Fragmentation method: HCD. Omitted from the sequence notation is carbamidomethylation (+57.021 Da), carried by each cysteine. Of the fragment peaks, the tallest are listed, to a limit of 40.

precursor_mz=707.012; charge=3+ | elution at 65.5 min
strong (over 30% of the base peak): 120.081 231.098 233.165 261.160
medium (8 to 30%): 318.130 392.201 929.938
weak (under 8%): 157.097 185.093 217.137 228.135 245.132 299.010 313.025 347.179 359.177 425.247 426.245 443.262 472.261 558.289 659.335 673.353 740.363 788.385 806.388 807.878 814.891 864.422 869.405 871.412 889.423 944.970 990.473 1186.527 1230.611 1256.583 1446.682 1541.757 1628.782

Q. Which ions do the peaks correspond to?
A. 120.081 imm(F), 157.097 internal SP-CO, 185.093 internal SP, 217.137 internal IM-CO, 228.135 internal LN, 231.098 y2, 233.165 a2, 245.132 internal IM, 261.160 b2, 318.130 y3, 359.177 internal MLN, 392.201 b3, 443.262 internal KNLS, 472.261 internal IMLN, 673.353 y6, 788.385 y7, 807.878 y14^2, 864.422 y15^2, 871.412 y8-H2O, 889.423 y8, 929.938 y16^2, 944.970 b16^2, 990.473 y9, 1230.611 b10, 1256.583 y11, 1446.682 b12

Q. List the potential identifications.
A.
- FIMLNLMHETTDKNLSPD 99%

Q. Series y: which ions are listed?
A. y2, y3, y6, y7, y8, y9, y11, y14, y15 and y16.

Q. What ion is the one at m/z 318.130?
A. The annotation at m/z 318.130 is y3, which stands for the last 3 residues (SPD), charge 1+.